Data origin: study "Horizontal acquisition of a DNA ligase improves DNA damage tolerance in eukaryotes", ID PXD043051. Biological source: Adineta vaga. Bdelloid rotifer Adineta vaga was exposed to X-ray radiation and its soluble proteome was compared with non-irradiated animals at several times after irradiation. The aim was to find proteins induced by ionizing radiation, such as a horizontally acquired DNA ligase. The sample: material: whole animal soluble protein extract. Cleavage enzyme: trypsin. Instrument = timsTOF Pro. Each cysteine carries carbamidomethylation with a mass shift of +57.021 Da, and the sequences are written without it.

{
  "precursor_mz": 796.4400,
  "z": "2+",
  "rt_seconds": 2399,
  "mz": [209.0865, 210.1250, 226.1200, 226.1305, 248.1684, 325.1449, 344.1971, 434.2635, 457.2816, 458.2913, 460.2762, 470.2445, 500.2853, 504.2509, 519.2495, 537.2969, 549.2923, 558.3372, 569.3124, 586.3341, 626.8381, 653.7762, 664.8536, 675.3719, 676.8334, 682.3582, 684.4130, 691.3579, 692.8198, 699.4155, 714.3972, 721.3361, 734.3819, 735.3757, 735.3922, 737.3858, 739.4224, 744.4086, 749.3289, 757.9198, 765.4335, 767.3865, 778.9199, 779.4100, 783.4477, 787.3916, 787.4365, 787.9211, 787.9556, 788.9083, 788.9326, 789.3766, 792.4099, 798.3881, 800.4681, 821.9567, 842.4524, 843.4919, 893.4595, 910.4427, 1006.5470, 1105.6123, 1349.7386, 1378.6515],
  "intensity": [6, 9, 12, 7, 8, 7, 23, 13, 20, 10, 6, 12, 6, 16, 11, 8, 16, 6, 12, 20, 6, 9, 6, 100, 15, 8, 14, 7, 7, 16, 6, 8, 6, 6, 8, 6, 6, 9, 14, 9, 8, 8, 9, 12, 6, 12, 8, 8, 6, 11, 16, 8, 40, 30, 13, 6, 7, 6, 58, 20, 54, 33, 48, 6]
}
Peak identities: y4 at 434.26, y5 +D at 549.29, y7 +SV at 735.39, y8 +G at 792.41, y9 +T at 893.46, y10 +I at 1006.55, y11 +V at 1105.61, y12^2 +F at 626.84, y13 +P at 1349.74, y13^2 at 675.37, y14^2 +K at 739.42, b5 at 586.33, b6 +I at 699.42, b7 +T at 800.47, b2-NH3 at 226.12, b4-NH3 at 470.24, b5-NH3 at 569.31, b7-NH3 at 783.45, b13-H2O^2 at 664.85, prec-H2O^2 at 787.44, prec-NH3^2 at 787.92, internal-PFV at 344.20, internal-PFVI at 457.28
Match: NKPFVITGSVDTSVK, probability 99%
Mass error: +2.3 ppm
Bonds covered: 10 of 14
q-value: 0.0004
Observed mass: 1590.865 Da